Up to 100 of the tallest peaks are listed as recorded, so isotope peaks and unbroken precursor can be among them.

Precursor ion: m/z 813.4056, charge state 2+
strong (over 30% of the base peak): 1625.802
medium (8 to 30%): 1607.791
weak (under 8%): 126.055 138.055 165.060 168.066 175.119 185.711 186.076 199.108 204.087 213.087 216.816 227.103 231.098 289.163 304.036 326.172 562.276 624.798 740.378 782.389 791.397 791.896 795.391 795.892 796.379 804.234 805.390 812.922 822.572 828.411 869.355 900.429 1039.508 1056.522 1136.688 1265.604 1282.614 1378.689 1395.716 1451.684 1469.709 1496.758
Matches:
#1 ETLPEPNSQGQRNR, good
Modifications: none | Calculated mass: 1624.7917 Da | Precursor error: +3.0 ppm | Bonds covered: 6 of 13 | From protein: Ubiquitin-like protein 3 (UBL3, O95164) | Location: 92-105 | Taxon: Homo sapiens | Measured neutral mass: 1624.797 Da
Fragment ions:
  1625.802 p
  1056.522 y(9)
  1265.604 y(11)-NH3
  1282.614 y(11)
  1496.758 y(13)
  1039.508 y(9)-NH3
  1395.716 y(12)
  213.087 b(2)-H2O
  175.119 y(1)
  1378.689 y(12)-NH3
  231.098 b(2)
  326.172 b(3)-H2O
  1451.684 b(13)
  828.411 y(7)-NH3
  740.378 y(13)-NH3^2+
  289.163 y(2)

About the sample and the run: Sample origin: Homo sapiens. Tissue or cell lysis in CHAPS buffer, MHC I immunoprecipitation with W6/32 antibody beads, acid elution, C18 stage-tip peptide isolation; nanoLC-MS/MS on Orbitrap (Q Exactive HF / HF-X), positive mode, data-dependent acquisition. Enzyme: none (no digestion step).